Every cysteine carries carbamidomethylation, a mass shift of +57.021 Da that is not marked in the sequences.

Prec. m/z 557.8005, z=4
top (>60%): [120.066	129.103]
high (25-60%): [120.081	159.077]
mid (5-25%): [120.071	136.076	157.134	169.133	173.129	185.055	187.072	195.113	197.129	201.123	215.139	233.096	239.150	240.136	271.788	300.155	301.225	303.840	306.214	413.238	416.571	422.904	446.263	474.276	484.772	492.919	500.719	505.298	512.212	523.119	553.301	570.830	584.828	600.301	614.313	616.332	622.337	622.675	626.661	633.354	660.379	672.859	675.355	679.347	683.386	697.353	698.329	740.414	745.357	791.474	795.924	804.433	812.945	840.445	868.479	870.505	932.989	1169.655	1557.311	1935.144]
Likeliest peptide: DAIQKHFKSLPVNEKEIMT
Certainty: 99%
Modified residues: none
Calculated monoisotopic mass: 2227.1671 Da
Precursor mass error: +2.6 ppm
Intensity explained: 48%
Cleavages seen: 10 of 18
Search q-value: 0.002
From protein: Histone deacetylase complex subunit SAP30 homolog (LOC113508515, A0A7E5X2H6)
Location: 138-156
Species: Trichoplusia ni
Measured neutral mass: 2227.173 Da
Specificity: one end was not made by the enzyme
Explained peaks: 120.07 -> y1 +T | 187.07 -> b2 +DA | 300.16 -> b3 +I | 840.45 -> b7 | 484.77 -> b8 2+ +K | 584.83 -> b10 2+ +SL | 633.35 -> b11 2+ +P | 804.43 -> b14 2+ +VNE | 868.48 -> b15 2+ +K | 622.34 -> b16 3+ +E | 233.10 -> y2-H2O | 675.36 -> b6-H2O | 795.92 -> b14-NH3 2+ | 159.08 -> a2 | 553.30 -> precursor-H2O 4+ | 169.13 -> internal PV-CO | 173.13 -> internal SL-CO | 197.13 -> internal PV | 201.12 -> internal SL | 697.35 -> internal PVNEKE | 120.08 -> imm(F) | 622.68 -> b16 3+ isotope

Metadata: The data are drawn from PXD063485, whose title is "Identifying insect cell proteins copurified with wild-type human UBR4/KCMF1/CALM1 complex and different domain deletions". Taxonomy: Trichoplusia ni. Sample details: strain: High Five cells; material: purified recombinant human UBR4/KCMF1/CALM1 complex with copurified insect proteins; extract: HisTrap affinity and size-exclusion purification. Proteins were subjected to digestion with Asp-N. The instrument in this experiment was Orbitrap Exploris 480; ions were fragmented by HCD.